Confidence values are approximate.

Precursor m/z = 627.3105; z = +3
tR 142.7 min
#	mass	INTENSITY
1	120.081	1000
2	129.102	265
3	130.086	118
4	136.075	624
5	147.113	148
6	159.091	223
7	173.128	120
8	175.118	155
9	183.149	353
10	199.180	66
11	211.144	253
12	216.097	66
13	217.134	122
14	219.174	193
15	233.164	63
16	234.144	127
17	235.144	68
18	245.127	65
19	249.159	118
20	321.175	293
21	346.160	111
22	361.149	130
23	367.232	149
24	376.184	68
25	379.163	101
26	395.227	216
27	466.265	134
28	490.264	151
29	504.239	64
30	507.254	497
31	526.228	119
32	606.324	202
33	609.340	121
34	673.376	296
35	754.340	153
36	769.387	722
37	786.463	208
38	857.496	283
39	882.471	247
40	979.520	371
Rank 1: YSQFIN(deam)FPIYVWSSK, 99%
Chemical formula: C93H126N18O24 | Monoisotopic mass: 1878.9192 Da | Share of listed intensity explained: 72%
Marked peaks: 120.081 (imm(F)); 769.387 (y6); 136.075 (imm(Y)); 507.254 (y4); 979.520 (y8); 183.149 (int. PI-CO); 321.175 (y3); 129.102 (y1-H2O); 211.144 (int. PI); 882.471 (y7); 159.091 (imm(W)); 606.324 (y5); 754.340 (b6); 490.264 (y8^2); 147.113 (y1); 361.149 (b3-H2O); 234.144 (y2); 526.228 (b4); 130.086 (y1-NH3); 379.163 (b3); 376.184 (int. FIN(deam)); 216.097 (int. SQ); 245.127 (y4-H2O^2)

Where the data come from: Material from Homo sapiens was analysed. Recorded for this sample: run type: fraction series; strain: HEK293; material: cells; dose: 1 mg peptide; fraction: 06. Cleaved with trypsin. Precursors were fragmented using HCD.